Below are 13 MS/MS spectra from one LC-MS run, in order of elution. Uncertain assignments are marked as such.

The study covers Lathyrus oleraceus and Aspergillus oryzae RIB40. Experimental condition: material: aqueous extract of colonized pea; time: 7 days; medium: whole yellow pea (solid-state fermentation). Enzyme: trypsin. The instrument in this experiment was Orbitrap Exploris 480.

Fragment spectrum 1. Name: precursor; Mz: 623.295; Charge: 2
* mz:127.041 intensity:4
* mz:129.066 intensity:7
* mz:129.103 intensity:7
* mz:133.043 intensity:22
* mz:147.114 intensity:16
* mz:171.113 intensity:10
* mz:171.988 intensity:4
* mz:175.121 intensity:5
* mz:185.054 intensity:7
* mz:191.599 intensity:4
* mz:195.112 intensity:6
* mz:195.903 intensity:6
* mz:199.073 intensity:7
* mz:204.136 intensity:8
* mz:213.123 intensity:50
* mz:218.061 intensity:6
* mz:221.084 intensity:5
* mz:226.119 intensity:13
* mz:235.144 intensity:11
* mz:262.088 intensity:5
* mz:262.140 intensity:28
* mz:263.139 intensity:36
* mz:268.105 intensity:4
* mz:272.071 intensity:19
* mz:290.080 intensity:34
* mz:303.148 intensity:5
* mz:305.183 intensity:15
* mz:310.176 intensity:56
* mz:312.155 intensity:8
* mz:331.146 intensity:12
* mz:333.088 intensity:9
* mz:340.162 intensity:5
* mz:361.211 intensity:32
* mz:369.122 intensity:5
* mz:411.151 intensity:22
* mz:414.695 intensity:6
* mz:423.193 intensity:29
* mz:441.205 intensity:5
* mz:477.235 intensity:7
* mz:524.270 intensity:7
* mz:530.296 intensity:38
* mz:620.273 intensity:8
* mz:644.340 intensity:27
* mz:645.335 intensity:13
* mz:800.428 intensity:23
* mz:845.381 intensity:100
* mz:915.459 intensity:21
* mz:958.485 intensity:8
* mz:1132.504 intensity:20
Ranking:
- IGC(cam)DGVNPQTGK (almost certain, 99%)
Matched intensity: 30% | Species: Aspergillus oryzae
Annotation:
129.103	y(1)-18
133.043	immonium C(cam)
147.114	y(1)
171.113	b(2)
204.136	y(2)
303.148	a(3)
305.183	y(3)
331.146	b(3)
333.088	internal-GC(cam)D
340.162	internal-NPQ
530.296	y(5)
644.340	y(6)
800.428	y(8)
915.459	y(9)
1132.504	y(11)

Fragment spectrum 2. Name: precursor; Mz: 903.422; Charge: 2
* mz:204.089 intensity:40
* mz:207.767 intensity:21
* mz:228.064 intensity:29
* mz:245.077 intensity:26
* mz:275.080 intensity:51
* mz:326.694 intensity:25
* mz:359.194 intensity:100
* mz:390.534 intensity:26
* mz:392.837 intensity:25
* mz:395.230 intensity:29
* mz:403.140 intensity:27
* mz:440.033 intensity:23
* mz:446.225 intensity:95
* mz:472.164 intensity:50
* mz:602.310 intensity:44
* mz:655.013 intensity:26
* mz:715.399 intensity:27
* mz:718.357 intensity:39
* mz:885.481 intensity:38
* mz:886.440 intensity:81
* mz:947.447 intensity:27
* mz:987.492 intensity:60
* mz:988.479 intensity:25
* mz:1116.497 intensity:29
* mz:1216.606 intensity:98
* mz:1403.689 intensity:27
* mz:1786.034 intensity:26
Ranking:
- NC(cam)QSVTQTPAHGETFK selected as M+1 (highly likely, 90%)
Matched intensity: 39% | Species: Aspergillus oryzae
Annotation:
275.080	b(2)
395.230	y(3)
403.140	b(3)
472.164	b(4)-18
718.357	y(6)
886.440	y(8)
987.492	y(9)
1216.606	y(11)

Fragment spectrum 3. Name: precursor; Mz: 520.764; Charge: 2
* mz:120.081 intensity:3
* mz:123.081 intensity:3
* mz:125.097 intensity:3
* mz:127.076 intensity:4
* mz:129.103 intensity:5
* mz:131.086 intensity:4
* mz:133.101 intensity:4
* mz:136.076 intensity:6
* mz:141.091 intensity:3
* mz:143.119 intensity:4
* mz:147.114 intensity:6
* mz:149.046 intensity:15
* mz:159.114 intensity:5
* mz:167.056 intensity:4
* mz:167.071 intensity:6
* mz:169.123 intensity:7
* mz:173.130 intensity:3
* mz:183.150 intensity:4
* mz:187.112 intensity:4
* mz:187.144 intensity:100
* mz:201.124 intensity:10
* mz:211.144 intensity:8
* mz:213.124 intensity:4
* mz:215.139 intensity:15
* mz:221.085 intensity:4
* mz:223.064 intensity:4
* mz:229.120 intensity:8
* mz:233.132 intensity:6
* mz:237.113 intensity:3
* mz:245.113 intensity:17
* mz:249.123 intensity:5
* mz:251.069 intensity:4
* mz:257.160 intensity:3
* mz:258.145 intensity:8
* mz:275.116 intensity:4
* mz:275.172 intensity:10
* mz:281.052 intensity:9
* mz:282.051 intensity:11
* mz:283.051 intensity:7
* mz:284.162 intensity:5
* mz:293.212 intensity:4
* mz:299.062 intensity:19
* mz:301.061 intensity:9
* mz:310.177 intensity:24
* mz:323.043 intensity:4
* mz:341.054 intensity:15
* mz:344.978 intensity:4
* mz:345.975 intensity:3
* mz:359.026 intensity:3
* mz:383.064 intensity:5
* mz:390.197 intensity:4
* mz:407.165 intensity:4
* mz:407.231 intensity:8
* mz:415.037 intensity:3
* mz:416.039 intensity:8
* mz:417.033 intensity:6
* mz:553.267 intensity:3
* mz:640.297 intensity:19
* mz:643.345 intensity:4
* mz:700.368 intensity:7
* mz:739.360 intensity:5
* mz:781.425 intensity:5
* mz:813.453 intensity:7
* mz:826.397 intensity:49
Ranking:
- TISVSYDQK (almost certain, 99%)
Matched intensity: 45% | Species: Aspergillus oryzae
Annotation:
129.103	y(1)-18
136.076	immonium Y
147.114	y(1)
173.130	internal-IS-28
187.144	a(2)
201.124	internal-IS
215.139	b(2)
257.160	y(2)-18
258.145	y(2)-17
275.172	y(2)
284.162	b(3)-18
390.197	y(3)
553.267	y(4)
640.297	y(5)
739.360	y(6)
826.397	y(7)

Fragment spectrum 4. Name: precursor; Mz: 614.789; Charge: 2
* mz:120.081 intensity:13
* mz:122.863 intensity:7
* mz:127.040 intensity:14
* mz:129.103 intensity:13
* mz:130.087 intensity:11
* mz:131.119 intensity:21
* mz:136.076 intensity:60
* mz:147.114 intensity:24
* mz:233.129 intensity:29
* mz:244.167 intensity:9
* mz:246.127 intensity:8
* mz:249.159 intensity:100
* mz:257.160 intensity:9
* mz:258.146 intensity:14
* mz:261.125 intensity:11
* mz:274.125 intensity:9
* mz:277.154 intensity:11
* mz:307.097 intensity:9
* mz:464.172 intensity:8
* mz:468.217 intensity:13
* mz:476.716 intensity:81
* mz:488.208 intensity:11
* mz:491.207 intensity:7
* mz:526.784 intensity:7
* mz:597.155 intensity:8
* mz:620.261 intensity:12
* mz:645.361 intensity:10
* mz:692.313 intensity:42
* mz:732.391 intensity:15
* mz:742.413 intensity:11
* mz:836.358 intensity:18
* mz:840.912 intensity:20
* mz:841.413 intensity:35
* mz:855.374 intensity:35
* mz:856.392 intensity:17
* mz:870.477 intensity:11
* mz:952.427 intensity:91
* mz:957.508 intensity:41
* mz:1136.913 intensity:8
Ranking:
- YIPYTEEADK (highly likely, 85%)
Matched intensity: 59% | Species: Aspergillus oryzae
Annotation:
129.103	y(1)-18
130.087	y(1)-17
136.076	immonium Y
147.114	y(1)
233.129	internal-PY-28
249.159	a(2)
261.125	internal-PY
277.154	b(2)
476.716	y(8)^2+
620.261	internal-PYTEE
692.313	y(6)
855.374	y(7)
952.427	y(8)

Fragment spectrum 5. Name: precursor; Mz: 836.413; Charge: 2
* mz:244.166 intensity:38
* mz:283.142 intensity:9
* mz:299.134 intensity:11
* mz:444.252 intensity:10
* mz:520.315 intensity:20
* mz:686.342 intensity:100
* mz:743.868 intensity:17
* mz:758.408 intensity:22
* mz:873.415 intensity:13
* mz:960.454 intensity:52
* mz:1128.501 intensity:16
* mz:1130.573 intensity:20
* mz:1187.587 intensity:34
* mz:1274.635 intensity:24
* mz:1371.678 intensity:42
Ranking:
- VSNPSGGLSDGSGLAEPK (almost certain, 99%)
Matched intensity: 88% | Species: Aspergillus oryzae
Annotation:
244.166	y(2)
283.142	b(3)-18
299.134	internal-SNP
444.252	y(4)
686.342	y(15)^2+
758.408	y(8)
873.415	y(9)
960.454	y(10)
1130.573	y(12)
1187.587	y(13)
1274.635	y(14)
1371.678	y(15)

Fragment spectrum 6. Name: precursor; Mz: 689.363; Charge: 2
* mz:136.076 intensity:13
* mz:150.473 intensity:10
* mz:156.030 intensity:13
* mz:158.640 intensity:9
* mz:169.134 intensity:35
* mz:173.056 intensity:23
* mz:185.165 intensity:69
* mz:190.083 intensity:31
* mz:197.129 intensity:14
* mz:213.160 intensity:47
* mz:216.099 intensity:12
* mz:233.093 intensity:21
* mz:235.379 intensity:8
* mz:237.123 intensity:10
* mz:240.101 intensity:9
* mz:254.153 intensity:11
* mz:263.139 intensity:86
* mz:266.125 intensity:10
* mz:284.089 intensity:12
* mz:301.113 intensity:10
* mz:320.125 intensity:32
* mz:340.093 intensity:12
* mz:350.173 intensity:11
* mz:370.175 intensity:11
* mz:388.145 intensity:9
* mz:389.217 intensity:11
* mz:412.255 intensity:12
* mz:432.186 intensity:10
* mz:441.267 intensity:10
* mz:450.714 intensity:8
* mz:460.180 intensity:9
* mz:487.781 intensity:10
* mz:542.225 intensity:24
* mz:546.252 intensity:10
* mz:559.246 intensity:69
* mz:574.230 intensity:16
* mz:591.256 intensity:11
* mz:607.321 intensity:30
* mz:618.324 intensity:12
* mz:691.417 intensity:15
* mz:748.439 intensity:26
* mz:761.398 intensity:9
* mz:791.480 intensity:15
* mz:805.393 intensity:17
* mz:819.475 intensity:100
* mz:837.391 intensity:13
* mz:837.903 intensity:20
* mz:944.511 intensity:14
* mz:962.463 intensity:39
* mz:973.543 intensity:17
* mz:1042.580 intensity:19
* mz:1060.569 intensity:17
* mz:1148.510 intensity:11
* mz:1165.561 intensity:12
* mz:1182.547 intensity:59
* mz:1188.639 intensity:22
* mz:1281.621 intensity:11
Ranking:
- VLIDLHGAPGSQNG (almost certain, 99%)
Matched intensity: 47% | Species: Aspergillus oryzae
Annotation:
173.056	y(2)-17
185.165	a(2)
190.083	y(2)
213.160	b(2)
216.099	internal-SQ
266.125	internal-HGA
301.113	y(3)-17
370.175	internal-PGSQ
388.145	y(4)-17
441.267	b(4)
542.225	y(6)-17
559.246	y(6)
691.417	b(6)
748.439	b(7)
791.480	a(8)
819.475	b(8)
973.543	b(10)
1042.580	b(11)-18
1060.569	b(11)
1165.561	y(12)
1188.639	b(12)

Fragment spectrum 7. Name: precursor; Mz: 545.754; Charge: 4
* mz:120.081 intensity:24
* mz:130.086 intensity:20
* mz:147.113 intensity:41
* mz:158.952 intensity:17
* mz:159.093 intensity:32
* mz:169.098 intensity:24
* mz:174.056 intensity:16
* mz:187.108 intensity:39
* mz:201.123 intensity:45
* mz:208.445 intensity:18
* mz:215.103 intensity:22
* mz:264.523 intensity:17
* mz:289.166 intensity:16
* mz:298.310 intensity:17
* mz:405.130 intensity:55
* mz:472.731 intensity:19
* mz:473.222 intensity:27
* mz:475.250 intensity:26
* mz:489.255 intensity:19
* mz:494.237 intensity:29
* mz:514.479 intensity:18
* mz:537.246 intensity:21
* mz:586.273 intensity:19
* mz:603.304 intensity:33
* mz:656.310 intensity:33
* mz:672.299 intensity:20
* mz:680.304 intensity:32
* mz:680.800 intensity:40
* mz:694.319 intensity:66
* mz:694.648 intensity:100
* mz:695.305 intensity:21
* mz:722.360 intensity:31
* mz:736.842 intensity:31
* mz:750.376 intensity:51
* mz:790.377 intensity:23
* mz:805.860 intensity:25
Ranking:
- VDLNEHIGNEN(deam)GHFQWGGR (highly likely, 85%)
- VDLNEHIGN(deam)ENGHFQWGGR (less likely, 10%)
Matched intensity: 55% | Species: Aspergillus oryzae
Annotation for the leading candidate:
120.081	immonium F
159.093	immonium W
187.108	a(2)
215.103	b(2)
289.166	y(3)
472.731	y(8)^2+
475.250	y(4)
494.237	internal-LNEH
537.246	y(14)^3+
586.273	y(5)-17
603.304	y(5)
680.304	y(12)^2+
680.800	y(12)^2+ isotope
694.319	y(18)^3+
694.648	y(18)^3+ isotope
736.842	y(13)^2+
750.376	y(6)

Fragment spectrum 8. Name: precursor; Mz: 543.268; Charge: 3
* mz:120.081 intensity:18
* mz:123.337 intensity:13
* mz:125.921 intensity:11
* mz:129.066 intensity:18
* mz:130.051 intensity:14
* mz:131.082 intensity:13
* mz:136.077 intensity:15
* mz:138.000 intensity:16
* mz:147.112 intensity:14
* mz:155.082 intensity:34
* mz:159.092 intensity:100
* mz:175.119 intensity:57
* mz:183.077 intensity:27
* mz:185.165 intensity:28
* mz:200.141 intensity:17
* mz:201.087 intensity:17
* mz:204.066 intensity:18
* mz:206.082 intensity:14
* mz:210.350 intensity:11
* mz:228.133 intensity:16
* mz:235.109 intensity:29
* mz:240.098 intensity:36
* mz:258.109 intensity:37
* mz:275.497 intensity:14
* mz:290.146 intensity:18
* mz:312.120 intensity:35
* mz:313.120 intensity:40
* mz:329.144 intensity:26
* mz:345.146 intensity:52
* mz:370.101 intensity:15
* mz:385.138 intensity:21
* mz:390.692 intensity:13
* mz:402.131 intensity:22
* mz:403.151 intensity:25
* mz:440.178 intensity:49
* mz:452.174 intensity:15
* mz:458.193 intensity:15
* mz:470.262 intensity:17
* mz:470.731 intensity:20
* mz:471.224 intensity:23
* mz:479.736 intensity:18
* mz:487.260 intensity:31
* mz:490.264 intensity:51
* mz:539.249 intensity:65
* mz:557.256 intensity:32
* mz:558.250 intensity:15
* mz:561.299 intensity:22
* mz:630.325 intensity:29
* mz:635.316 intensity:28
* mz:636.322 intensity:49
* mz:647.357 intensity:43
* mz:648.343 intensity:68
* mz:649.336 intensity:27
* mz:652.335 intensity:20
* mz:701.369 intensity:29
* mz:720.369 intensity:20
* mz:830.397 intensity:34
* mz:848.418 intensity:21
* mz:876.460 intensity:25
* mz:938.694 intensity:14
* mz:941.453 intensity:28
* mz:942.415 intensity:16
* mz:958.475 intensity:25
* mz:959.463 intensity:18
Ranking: not identified

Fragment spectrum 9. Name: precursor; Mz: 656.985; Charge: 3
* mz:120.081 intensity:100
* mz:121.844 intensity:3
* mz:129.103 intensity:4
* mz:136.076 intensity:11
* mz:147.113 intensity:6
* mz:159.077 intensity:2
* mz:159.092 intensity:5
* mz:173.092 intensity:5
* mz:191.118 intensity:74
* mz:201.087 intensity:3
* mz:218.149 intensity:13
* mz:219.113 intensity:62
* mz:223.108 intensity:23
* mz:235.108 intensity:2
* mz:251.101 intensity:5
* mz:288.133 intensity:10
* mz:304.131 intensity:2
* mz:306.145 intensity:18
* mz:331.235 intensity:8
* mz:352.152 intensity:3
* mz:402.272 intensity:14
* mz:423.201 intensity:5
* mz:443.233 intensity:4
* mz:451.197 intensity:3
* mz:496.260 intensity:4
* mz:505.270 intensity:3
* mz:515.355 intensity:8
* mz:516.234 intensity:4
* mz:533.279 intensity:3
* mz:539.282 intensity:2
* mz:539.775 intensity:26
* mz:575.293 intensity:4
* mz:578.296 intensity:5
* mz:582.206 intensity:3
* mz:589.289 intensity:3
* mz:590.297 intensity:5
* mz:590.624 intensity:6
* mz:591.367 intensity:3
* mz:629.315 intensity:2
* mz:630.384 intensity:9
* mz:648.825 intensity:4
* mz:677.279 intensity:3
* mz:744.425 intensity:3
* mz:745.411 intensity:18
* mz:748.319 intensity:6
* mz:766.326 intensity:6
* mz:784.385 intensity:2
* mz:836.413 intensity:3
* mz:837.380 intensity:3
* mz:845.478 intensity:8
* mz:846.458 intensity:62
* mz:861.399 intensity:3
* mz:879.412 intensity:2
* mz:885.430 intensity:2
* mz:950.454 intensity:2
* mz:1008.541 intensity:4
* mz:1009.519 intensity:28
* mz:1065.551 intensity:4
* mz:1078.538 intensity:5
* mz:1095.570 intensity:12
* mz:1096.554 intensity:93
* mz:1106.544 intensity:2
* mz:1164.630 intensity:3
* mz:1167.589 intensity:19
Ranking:
- AEPSQEYVSYSHGVFLR (less likely, 30%)
Annotation:
120.081	immonium F
136.076	immonium Y
173.092	a(2)
201.087	b(2)
533.279	y(9)^2+
590.297	y(15)^3+
591.367	y(5)
784.385	y(13)-17^2+
836.413	y(14)^2+
1065.551	y(9)
1164.630	y(10)

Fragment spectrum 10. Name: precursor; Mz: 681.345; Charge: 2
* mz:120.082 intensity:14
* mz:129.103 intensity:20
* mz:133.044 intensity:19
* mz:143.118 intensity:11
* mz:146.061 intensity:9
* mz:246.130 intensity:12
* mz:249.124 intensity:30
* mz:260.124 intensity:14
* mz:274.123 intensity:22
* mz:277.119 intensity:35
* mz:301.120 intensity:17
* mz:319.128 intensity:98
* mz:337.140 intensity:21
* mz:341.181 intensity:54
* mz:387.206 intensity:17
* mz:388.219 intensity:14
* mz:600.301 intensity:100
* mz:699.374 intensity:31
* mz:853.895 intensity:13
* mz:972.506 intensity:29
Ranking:
- EFIC(cam)LVPDKPGS (highly likely, 85%)
Matched intensity: 62% | Species: Aspergillus oryzae
Annotation:
120.082	immonium F
133.044	immonium C(cam)
246.130	internal-IC(cam)-28
249.124	a(2)
260.124	y(3)
274.123	internal-IC(cam)
277.119	b(2)
341.181	y(7)-18^2+
387.206	internal-IC(cam)L
388.219	y(4)
600.301	y(6)
699.374	y(7)

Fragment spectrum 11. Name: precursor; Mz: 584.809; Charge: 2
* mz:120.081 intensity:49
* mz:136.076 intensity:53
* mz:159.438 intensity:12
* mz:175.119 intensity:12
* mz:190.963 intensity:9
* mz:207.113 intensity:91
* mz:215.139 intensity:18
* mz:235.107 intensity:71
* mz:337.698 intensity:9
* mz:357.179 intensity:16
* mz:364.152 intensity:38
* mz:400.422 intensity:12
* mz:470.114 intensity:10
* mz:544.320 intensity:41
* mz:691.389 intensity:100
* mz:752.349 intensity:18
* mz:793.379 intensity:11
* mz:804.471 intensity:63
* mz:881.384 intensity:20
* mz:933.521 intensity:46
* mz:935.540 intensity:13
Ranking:
- AYEIFANAIR selected as M+1 (highly likely, 90%)
Matched intensity: 79% | Species: Aspergillus oryzae
Annotation:
120.081	immonium F
136.076	immonium Y
175.119	y(1)
207.113	a(2)
235.107	b(2)
364.152	b(3)
544.320	y(5)
691.389	y(6)
804.471	y(7)
933.521	y(8)

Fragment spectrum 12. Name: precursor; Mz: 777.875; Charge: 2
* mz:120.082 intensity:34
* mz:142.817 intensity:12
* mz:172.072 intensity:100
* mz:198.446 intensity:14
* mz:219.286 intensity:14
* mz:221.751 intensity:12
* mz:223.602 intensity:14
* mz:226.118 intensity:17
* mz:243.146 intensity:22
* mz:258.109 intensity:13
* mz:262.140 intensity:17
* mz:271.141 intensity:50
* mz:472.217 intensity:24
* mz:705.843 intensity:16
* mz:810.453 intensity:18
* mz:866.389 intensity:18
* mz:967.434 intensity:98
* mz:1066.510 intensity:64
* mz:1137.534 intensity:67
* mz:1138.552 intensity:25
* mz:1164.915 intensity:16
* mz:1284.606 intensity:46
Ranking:
- GNVFAVTDSW(diox)ALDK (highly likely, 85%)
Matched intensity: 76% | Species: Aspergillus oryzae
Annotation:
120.082	immonium F
172.072	b(2)
243.146	a(3)
262.140	y(2)
271.141	b(3)
472.217	b(5)-17
866.389	y(7)
967.434	y(8)
1066.510	y(9)
1137.534	y(10)
1284.606	y(11)

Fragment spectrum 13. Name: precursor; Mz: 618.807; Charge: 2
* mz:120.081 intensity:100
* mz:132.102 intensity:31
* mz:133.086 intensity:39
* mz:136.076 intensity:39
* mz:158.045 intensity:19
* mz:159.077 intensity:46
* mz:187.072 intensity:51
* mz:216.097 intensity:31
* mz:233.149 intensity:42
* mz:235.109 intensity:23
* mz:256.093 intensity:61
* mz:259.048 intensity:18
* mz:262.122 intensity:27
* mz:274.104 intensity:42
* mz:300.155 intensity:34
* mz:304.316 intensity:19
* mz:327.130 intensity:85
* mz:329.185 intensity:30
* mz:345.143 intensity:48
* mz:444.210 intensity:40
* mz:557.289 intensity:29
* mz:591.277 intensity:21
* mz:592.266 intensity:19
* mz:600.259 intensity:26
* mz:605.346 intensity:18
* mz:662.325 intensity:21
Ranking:
- DASAVLADFNTL (almost certain, 99%)
Matched intensity: 76% | Species: Aspergillus oryzae
Annotation:
120.081	immonium F
132.102	y(1)
159.077	a(2)
187.072	b(2)
216.097	internal-NT
233.149	y(2)
256.093	b(3)-18
274.104	b(3)
300.155	internal-LAD
327.130	b(4)-18
329.185	y(3)-18
345.143	b(4)
444.210	b(5)
557.289	b(6)
591.277	y(5)-18
592.266	y(5)-17
662.325	y(6)-18